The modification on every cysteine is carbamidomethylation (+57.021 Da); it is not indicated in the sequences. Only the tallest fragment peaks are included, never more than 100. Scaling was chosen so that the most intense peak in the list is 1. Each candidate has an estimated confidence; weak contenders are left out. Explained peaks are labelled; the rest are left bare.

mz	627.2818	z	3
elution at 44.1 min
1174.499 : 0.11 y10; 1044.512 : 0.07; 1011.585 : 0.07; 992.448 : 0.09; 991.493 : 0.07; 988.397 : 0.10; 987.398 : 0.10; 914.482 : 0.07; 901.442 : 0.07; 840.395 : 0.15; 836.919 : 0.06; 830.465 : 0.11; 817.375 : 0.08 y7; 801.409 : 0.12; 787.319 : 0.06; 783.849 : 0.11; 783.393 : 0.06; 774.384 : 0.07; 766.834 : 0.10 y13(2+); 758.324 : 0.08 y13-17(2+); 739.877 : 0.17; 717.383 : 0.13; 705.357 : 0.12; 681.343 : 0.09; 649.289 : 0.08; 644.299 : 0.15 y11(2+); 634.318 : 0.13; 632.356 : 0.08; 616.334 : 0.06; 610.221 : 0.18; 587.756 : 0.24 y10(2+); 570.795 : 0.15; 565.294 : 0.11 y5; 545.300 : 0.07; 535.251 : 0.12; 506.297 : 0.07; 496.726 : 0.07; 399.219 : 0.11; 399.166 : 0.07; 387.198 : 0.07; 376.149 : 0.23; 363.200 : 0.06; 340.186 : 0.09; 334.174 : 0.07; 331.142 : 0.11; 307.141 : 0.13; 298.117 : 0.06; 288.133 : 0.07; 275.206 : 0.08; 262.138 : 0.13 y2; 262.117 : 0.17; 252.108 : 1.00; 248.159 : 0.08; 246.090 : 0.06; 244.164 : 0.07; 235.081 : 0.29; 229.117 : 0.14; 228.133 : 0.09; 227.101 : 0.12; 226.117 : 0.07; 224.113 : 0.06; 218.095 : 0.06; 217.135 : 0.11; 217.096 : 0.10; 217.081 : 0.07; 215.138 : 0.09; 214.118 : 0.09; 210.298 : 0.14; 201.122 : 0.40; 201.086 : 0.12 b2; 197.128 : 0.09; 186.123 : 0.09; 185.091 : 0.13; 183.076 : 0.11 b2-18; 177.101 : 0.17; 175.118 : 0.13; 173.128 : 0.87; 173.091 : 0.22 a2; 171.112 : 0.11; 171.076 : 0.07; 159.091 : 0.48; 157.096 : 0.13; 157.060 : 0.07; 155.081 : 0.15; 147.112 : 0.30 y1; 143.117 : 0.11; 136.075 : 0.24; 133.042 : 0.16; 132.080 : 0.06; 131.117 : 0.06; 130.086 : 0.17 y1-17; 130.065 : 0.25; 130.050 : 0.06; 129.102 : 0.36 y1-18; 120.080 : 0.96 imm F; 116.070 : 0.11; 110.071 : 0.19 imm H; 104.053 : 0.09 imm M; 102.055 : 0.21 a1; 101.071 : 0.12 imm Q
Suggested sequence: EAFNMIDQNHDGFVDK
Chance of being right: 99%
Modifications: none | Formula: C81H118N22O28S | Bonds covered: 8 of 15 | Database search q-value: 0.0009 | Stretches of unproven order: E1-A2, N4-M5, D7-N9, H10-D11, G12-V14

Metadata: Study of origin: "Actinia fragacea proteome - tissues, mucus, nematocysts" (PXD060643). The sample was sourced from Actinia fragacea. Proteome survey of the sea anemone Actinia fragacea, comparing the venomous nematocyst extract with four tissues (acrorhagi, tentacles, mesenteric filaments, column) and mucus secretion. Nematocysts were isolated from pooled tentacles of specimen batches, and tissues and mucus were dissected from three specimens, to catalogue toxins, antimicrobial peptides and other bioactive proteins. Conditions of this sample: extract: SDT buffer protein extract, trypsin digest. Protein digestion was performed with trypsin. What were the spectra measured on? Q Exactive HF.